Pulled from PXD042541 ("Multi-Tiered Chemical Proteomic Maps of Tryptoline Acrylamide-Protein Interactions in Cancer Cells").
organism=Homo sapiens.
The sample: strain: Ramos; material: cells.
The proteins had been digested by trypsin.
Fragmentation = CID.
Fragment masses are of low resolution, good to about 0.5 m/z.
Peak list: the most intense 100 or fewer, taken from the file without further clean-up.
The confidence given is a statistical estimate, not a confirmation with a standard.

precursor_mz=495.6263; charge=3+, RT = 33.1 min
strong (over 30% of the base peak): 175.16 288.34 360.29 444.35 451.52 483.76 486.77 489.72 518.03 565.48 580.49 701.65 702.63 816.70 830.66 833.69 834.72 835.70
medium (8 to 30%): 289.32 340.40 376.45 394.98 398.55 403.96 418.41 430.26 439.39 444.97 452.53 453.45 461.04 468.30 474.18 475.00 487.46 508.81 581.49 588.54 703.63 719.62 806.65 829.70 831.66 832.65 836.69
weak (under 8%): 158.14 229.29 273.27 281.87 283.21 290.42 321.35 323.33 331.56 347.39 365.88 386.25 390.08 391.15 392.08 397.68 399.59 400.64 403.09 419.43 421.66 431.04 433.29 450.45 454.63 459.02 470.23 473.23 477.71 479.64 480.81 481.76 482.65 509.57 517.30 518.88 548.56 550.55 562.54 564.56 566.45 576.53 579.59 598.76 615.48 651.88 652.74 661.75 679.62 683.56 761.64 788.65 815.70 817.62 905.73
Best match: [TMTpro]-LM[Oxidation]PGSVEK[TMTpro]
Estimated probability: 95%
Formula: C53[13C]14H115N11[15N]4O19S; Monoisotopic mass: 1483.8565 Da; Mass error: +0.4 ppm; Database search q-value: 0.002; Species: Homo sapiens; Neutral mass: 1483.857 Da; Residues the ladder does not order: P3-G4
Annotated peaks:
y3 2+	340.40
b4 2+	360.29
b5-H2O 2+	394.98
b1	418.41
b6-H2O 2+	444.35
y1	451.52
y1 13C	452.53
b6 2+	453.45
y6 2+	461.04
precursor-H2O 3+	489.72
b7 2+	518.03
b2	565.48
b2 13C	566.45
y2	580.49
y2 13C	581.49
y3	679.62
b4	719.62
b5	806.65
b6	905.73